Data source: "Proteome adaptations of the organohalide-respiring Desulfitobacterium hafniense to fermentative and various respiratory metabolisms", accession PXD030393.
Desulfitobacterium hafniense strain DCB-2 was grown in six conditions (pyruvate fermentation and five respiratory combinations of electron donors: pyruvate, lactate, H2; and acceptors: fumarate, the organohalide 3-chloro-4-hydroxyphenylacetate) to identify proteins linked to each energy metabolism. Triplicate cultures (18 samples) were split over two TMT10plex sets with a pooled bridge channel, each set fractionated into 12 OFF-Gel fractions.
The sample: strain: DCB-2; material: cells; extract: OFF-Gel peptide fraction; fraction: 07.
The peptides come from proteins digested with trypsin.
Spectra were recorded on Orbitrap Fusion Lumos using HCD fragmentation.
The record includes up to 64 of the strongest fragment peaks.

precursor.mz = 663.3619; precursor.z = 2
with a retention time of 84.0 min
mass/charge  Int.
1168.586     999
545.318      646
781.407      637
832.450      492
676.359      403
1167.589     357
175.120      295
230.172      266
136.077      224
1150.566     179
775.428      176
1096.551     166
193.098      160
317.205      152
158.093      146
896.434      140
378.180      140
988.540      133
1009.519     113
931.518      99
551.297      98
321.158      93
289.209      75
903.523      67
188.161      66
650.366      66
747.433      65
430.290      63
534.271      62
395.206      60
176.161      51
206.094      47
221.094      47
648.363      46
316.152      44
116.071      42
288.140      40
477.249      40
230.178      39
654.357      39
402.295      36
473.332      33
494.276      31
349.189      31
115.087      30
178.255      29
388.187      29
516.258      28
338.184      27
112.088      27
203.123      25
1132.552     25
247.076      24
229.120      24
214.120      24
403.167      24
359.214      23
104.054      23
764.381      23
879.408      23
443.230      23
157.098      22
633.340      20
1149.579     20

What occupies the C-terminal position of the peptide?
Arginine (R)

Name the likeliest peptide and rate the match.
(+229.16)-SLDMVGVGYR
Assignment confidence: high
Alternative assignments: none in contention

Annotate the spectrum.
b(3)+: 545.32
y(7)+: 781.41
b(6)+: 832.45
b(4)+: 676.36
y(1)+: 175.12
intact tag: 230.17
imm Y: 136.08
b(5)+: 775.43
GY-CO internal: 193.10
b(1)+: 317.21
y(1)-NH3+: 158.09
y(8)+: 896.43
y(3)-NH3+: 378.18
b(8)+: 988.54
y(9)+: 1009.52
b(7)+: 931.52
y(5)+: 551.30
y(2)-NH3+: 321.16
a(1)+: 289.21
a(7)+: 903.52
y(6)+: 650.37
a(5)+: 747.43
b(2)+: 430.29
y(5)-NH3+: 534.27
y(3)+: 395.21
GY internal: 221.09
a(4)+: 648.36
MVG internal: 288.14
y(4)-NH3+: 477.25
parent-H2O++: 654.36
a(2)+: 402.30
y(4)+: 494.28
y(2)+: 338.18
imm R-NH3: 112.09
DM internal: 247.08
LD internal: 229.12
GVG internal: 214.12
DMVG internal: 403.17
imm M: 104.05
y(7)-NH3+: 764.38
y(8)-NH3+: 879.41
VG internal: 157.10
y(6)-NH3+: 633.34

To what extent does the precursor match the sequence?
The error is +6.1 ppm, given a calculated m/z of 663.3579.

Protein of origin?
Large ribosomal subunit protein uL6 (rplF, B8G1Y1), residues 86 to 95.

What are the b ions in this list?
b1, b2, b3, b4, b5, b6, b7 and b8.

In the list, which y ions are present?
y1, y2, y3, y4, y5, y6, y7, y8 and y9.